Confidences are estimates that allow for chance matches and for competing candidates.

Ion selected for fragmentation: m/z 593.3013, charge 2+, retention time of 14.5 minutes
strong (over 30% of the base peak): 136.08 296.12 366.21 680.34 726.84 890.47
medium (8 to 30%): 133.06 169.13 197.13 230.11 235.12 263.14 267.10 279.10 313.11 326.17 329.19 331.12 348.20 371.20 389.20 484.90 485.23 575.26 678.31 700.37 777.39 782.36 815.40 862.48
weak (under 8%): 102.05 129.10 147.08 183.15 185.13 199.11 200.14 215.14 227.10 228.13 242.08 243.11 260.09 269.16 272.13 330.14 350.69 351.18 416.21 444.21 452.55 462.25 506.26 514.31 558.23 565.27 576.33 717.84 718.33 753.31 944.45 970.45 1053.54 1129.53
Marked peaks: 133.06 (y1 +N), 296.12 (y2 +Y), 506.26 (y4 +PI), 718.33 (y6 +PD), 815.40 (y7 +P), 272.13 (b2 +RD), 371.20 (b3 +V), 680.34 (b6 +PPD), 777.39 (b7 +P), 389.20 (b7^2+), 890.47 (b8 +I), 1053.54 (b9 +Y), 279.10 (y2-NH3), 862.48 (a8), 326.17 (internal-DPI), 136.08 (immonium Y)
Candidate: RDVPPDPIYN
Probability: 0.99
Also possible: none found
Modified residues: none; Molecular formula: C53H80N14O17; Calculated mass: 1184.5826 Da; Precursor mass error: +4.6 ppm; Matched intensity: 42%; Cleavages seen: 7 of 9; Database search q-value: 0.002; Observed mass: 1184.588 Da; Cleavage: one end was not made by the enzyme; Order not fixed by the main ion series: R1-D2, P5-D6

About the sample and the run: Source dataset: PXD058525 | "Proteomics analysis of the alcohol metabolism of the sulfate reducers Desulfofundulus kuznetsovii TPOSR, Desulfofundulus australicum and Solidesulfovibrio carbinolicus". The sample: organism: Desulfofundulus kuznetsovii; strain: TPOSR; material: cells; genotype: wild type; treatment: electron donor: lactate (control); dose: 20 mM; time: mid-exponential phase; setting: 55 °C. Proteins were digested with trypsin. Acquisition details: instrument Orbitrap Exploris 480, fragmentation HCD.